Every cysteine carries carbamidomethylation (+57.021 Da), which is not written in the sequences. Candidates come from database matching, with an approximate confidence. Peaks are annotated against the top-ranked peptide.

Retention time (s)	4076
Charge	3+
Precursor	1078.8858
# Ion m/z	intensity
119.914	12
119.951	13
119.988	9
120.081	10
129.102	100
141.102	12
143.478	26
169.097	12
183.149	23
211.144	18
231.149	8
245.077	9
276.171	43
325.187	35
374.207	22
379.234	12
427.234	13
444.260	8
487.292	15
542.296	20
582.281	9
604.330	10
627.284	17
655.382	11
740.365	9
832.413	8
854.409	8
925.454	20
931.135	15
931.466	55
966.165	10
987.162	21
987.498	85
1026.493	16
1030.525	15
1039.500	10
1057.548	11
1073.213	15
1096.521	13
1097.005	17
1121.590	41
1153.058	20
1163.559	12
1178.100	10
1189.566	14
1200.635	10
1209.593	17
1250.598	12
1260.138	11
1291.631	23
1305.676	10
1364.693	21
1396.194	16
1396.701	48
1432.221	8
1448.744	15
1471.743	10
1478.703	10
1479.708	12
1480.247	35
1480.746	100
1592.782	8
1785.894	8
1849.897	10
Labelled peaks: 627.284: y5, 740.365: y6, 854.409: y7, 925.454: y8, 1026.493: y9, 1163.559: y10, 582.281: y10^2+, 1250.598: y11, 1478.703: y13, 1096.521: y20^2+, 1153.058: y21^2+, 1209.593: y22^2+, 1396.194: y25^2+, 1480.247: y27^2+, 987.162: y27^3+, 276.171: b2, 444.260: b4, 129.102: y1-H2O, 1471.743: y27-NH3^2+, 427.234: b4-NH3, 1479.708: b27-NH3^2+, 1057.548: precursor-CH4SO^3+, 1073.213: precursor-NH3^3+, 374.207: PLY internal, 379.234: PAPL internal, 487.292: PLYI internal, 542.296: PAPLY internal, 655.382: PAPLYI internal, 120.081: imm. F, 1396.701: y25^2+ M+1, 1480.746: y27^2+ M+1
Interpretation: FKPAPLYILDEVDAALDLSHTANIGM[Dioxidation]M[Oxidation]IK [possible]

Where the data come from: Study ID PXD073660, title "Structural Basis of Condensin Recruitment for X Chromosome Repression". The biological source of the sample is Caenorhabditis elegans. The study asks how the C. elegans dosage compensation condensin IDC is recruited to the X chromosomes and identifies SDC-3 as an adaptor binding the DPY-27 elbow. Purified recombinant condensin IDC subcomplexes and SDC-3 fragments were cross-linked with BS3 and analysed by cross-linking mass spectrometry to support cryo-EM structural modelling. Conditions of this sample: treatment: BS3 cross-linking; dose: 0.5 mM BS3; extract: in-gel trypsin digest of cross-linked bands. Peptides were generated by digestion with trypsin. Spectra were acquired on Orbitrap Ascend.